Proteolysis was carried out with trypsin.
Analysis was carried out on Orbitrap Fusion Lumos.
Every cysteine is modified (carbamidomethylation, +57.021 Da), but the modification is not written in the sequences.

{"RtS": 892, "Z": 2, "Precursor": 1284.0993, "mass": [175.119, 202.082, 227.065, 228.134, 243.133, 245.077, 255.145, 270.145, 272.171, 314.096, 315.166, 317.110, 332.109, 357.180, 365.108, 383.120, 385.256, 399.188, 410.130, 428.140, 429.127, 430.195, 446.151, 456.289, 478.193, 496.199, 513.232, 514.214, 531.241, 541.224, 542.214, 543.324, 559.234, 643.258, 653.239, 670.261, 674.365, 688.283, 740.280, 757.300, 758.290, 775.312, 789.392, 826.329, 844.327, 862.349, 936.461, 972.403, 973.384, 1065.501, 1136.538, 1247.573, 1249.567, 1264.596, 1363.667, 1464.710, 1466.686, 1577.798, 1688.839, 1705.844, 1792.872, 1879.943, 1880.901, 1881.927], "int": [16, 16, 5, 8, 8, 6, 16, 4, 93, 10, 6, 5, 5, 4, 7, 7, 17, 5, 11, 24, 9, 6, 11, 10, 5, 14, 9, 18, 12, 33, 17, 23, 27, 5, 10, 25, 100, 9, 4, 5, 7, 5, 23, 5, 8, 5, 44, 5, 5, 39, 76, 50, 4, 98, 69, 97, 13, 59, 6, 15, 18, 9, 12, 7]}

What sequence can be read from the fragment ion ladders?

The precursor at m/z 1284.0993 with charge 2+ has a neutral mass of 2566.184 Da.

y ions, from the C-terminus, starting at water plus a proton (19.018):
y1 175.119: +156.101 = R
y2 272.171: +97.052 = P
y3 385.256: +113.085 = L/I
y4 456.289: +71.033 = A
y5 543.324: +87.035 = S
y6 674.365: +131.041 = M
y7 789.392: +115.027 = D
y8 936.461: +147.069 = F
y9 1065.501: +129.040 = E
y10 1136.538: +71.037 = A
y11 1264.596: +128.058 = Q
y12 1363.667: +99.071 = V
y13 1464.710: +101.043 = T
y14 1577.798: +113.088 = L/I
y15 1705.844: +128.046 = Q
y16 1792.872: +87.028 = S
Going from the last y ion to the whole peptide (MH+): 774.32 = an unread stretch

b series, N-terminal end first, starting from the mass of a proton (1.007):
b2 245.077: +244.070 = tentatively D + E, or M(+15.99) + P, order unknown
b3 332.109: +87.032 = S
b4 446.151: +114.042 = N
b5 559.234: +113.083 = L/I
b6 688.283: +129.049 = E
b7 775.312: +87.029 = S
b8 862.349: +87.037 = S

Partial sequence: (244.070 Da)SNLESSQLTVQAEFDMSALPR. Mass does not tell L from I, so L stands for either.

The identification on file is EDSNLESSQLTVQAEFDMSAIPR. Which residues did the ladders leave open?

ED weighs 244.070, for the gap of 244.070.
Total: 2566.186 Da calculated, 2566.184 Da from the precursor.

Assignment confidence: 0.99
Assigned peaks: y1 = 175.119 | y2 = 272.171 | y3 = 385.256 | y4 = 456.289 | y5 = 543.324 | y6 = 674.365 | y7 = 789.392 | y8 = 936.461 | y9 = 1065.501 | y10 = 1136.538 | y11 = 1264.596 | y12 = 1363.667 | y13 = 1464.710 | y14 = 1577.798 | y15 = 1705.844 | y16 = 1792.872 | b2 = 245.077 | b3 = 332.109 | b4 = 446.151 | b5 = 559.234 | b6 = 688.283 | b7 = 775.312 | b8 = 862.349 | y2-NH3 = 255.145 | y11-NH3 = 1247.573 | y15-NH3 = 1688.839 | b2-H2O = 227.065 | b3-H2O = 314.096 | b4-H2O = 428.140 | b4-NH3 = 429.127 | b5-H2O = 541.224 | b5-NH3 = 542.214 | b6-H2O = 670.261 | b7-H2O = 757.300 | b7-NH3 = 758.290 | b8-H2O = 844.327 | a5 = 531.241 | internal SN = 202.082 | internal NL = 228.134 | internal LE = 243.133 | internal SNL = 315.166 | internal DSN = 317.110 | internal DSNL = 430.195